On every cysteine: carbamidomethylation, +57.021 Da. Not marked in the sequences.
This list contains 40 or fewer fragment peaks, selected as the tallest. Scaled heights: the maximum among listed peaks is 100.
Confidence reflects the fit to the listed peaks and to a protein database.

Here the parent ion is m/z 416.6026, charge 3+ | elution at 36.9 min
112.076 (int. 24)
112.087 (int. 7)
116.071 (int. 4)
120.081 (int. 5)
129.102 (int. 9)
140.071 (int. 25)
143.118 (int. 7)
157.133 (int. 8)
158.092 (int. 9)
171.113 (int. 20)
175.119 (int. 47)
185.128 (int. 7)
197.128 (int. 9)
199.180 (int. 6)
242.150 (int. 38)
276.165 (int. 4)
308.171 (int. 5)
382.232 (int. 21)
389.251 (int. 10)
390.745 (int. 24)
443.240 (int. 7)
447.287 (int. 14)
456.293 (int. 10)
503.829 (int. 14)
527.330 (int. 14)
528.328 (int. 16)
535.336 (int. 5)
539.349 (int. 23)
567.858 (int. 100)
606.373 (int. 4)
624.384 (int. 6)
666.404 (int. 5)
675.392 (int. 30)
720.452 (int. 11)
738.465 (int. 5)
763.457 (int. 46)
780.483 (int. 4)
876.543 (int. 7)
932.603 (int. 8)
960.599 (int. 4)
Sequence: LGALLPRAPLAR, 0.99
PTMs: none; Theoretical neutral mass: 1246.7874 Da; Matched intensity: 69%; Bonds covered: 8 of 11; Observed mass: 1246.786 Da; Residues whose order the peaks leave open: P6-R7, P9-A11
Fragment assignments: 567.858 -> y(11)++, 175.119 -> y(1), 763.457 -> y(7)-NH3, 242.150 -> b(3), 390.745 -> y(7)++, 539.349 -> y(10)++, 382.232 -> y(7)-NH3++, 171.113 -> b(2), 527.330 -> y(5), 503.829 -> y(9)++, 447.287 -> y(8)++, 456.293 -> y(4), 158.092 -> y(1)-NH3, 157.133 -> internal AL-CO, 876.543 -> y(8)-NH3, 112.087 -> imm R-NH3, 143.118 -> a(2), 185.128 -> internal AL, 666.404 -> y(6)-NH3, 535.336 -> internal PRAPL, 606.373 -> internal PRAPLA, 780.483 -> y(7)

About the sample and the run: Ions fragmented via HCD. The sample consists of synthetic peptides.